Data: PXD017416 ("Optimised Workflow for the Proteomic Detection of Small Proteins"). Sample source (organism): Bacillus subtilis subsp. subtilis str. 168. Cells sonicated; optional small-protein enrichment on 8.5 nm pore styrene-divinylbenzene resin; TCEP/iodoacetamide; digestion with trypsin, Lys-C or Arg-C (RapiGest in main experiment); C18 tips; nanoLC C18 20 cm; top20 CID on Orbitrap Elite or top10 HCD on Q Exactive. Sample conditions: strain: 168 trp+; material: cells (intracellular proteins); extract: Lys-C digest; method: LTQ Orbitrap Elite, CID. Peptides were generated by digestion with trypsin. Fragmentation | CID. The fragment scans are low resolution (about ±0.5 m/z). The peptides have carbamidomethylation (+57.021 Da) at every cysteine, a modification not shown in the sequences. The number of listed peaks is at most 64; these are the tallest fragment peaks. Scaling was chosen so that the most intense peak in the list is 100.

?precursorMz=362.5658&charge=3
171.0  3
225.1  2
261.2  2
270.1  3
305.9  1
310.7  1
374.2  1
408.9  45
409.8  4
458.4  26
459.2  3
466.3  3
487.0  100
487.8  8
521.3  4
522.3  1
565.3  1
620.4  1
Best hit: LGVPVVFARK
P(correct): 0.99
Calculated monoisotopic mass: 1084.6757 Da; Mass error: -0.1 ppm; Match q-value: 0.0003; From protein: Xanthine phosphoribosyltransferase (xpt, P42085); Location: 72-81; Protein's organism: Bacillus subtilis; Precursor neutral mass: 1084.676 Da
Explained peaks: 487.0 [y9++] | 408.9 [y7++] | 458.4 [y8++] | 521.3 [y4] | 171.0 [b2] | 270.1 [b3] | 466.3 [b5] | 261.2 [y4++] | 522.3 [y4 13C] | 620.4 [y5] | 374.2 [y3] | 565.3 [b6]